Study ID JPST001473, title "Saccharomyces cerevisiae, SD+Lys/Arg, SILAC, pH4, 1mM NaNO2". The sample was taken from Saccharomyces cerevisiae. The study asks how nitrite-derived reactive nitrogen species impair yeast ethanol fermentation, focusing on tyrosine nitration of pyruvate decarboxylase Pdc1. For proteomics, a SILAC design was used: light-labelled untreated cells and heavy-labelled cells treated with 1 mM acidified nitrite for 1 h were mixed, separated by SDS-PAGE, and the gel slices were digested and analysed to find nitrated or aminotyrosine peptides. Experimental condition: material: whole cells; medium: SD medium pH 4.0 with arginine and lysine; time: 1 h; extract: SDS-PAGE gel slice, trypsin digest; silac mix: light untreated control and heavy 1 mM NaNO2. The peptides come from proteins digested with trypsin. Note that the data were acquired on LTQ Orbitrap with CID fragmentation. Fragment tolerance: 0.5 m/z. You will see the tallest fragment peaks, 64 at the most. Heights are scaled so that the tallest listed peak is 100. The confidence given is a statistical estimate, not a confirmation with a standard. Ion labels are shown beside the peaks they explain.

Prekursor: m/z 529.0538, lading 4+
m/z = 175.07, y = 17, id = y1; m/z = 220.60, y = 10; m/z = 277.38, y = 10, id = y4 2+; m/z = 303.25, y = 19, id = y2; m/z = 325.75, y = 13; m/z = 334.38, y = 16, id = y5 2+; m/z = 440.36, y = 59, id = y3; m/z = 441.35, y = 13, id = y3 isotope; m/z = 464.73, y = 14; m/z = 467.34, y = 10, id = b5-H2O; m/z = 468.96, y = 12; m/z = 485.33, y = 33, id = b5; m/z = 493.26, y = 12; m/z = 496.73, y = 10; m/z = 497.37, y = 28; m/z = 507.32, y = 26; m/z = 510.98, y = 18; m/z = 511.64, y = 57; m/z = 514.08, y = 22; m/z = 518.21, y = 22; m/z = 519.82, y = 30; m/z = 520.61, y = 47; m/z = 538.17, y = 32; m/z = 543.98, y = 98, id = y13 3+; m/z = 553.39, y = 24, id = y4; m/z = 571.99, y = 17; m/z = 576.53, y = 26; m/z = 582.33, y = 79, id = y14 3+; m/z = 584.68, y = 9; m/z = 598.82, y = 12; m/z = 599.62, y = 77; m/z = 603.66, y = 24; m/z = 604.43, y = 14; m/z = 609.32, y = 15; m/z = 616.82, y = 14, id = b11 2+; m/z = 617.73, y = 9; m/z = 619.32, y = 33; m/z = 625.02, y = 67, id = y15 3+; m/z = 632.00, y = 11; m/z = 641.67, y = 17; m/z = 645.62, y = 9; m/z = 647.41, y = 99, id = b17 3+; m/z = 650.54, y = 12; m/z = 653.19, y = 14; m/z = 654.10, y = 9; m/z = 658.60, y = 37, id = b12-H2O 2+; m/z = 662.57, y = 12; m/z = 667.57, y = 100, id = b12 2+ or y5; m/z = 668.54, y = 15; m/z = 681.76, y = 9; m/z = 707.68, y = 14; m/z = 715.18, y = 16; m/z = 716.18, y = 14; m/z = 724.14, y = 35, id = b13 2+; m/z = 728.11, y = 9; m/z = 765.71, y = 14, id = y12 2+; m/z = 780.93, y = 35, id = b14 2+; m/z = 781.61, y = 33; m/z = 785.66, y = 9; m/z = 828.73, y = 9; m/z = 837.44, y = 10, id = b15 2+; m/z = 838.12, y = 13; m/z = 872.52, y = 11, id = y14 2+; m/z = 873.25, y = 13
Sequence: AGLKDVVTREYTINLHKR, probability 99%
Calculated monoisotopic mass: 2112.1804 Da; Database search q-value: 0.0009; Measured neutral mass: 2112.186 Da